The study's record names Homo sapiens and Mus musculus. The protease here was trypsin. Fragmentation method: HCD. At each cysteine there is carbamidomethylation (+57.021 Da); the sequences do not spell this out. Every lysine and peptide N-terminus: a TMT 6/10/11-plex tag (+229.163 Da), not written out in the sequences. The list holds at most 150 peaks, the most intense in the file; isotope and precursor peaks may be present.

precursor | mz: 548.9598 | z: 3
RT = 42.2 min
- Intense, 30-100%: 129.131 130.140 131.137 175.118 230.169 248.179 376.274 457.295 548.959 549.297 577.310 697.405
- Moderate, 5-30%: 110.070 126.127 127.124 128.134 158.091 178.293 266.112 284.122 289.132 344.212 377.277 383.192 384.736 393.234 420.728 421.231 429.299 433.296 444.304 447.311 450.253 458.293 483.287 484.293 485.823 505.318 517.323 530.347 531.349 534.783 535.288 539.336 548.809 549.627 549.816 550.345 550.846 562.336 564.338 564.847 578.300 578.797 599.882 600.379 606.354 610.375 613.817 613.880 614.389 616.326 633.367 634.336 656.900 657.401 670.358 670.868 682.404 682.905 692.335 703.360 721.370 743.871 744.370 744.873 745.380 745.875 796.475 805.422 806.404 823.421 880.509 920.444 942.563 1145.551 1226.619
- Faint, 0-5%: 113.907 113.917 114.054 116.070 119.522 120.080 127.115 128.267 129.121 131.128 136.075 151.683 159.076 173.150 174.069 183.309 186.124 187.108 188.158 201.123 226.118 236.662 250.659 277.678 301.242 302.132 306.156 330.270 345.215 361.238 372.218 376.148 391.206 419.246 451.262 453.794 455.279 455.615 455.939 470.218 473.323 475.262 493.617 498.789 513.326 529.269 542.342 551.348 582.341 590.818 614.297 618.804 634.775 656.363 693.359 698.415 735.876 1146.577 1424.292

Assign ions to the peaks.
y1 175.118; y2 306.156; y3 419.246; y5 577.310; y6 692.335; y7 805.422; y8 920.444; y10 1145.551; b1 344.212; b2^2 250.659; b5^2 420.728; b7^2 534.783; b8^2 578.300; b9 1226.619; b9^2 613.817; b10^2 670.358; b11^2 735.876; y1-NH3 158.091; y2-NH3 289.132; b2-NH3 483.287; b5-NH3 823.421; parent^3 548.959; tag ion 230.169; reporter 126.127; reporter 127.124; reporter 128.134; reporter 129.131; reporter 130.140; reporter 131.137; b1 isotope 345.215; b5^2 isotope 421.231; b2-NH3 isotope 484.293; b7^2 isotope 535.288; parent^3 isotope 549.297; parent^3 2nd isotope 549.627; b8^2 isotope 578.797

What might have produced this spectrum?
NRPQDLDSAIMR (high, 99%)

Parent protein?
Outer mitochondrial transmembrane helix translocase (ATAD1, Q8NBU5, Homo sapiens), residues 238 to 249 (not unique: other genes encoding it, 1).

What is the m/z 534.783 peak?
mz=534.783; ion=b7^2; description=the first 7 residues (NRPQDLD), charge 2+

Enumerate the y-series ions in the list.
y1, y2, y3, y5, y6, y7, y8 and y10.